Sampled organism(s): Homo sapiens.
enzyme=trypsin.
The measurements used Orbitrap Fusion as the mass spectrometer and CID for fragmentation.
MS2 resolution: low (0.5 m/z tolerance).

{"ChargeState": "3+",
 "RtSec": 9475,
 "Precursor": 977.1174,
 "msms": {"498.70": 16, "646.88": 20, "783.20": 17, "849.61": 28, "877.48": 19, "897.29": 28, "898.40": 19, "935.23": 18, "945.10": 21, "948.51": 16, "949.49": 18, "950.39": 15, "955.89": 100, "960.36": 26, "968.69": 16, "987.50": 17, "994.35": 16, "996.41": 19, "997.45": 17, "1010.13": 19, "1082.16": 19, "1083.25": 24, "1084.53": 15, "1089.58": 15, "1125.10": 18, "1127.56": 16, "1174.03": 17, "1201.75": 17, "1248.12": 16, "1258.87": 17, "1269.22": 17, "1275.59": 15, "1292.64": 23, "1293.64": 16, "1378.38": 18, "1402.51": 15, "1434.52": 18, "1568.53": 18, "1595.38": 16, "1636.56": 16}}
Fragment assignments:
ion	m/z
y6+	783.20
y9+ +IGE	1082.16
y11++ +PL	646.88
b5+	897.29
b6+ +V	996.41
b7+ +M	1127.56
b9+ +DC[+57.0215]	1402.51
b11+ +SM[+15.9949]	1636.56
y11+ or y21++	1292.64
b5+ isotope	898.40
Peptide: [+229.1629]-DYIFEVMDC[+57.0215]SM[+15.9949]PLIGEHQVEDR with an M+1 precursor (35%)
Precursor neutral mass: 2928.330 Da (M+1 peak)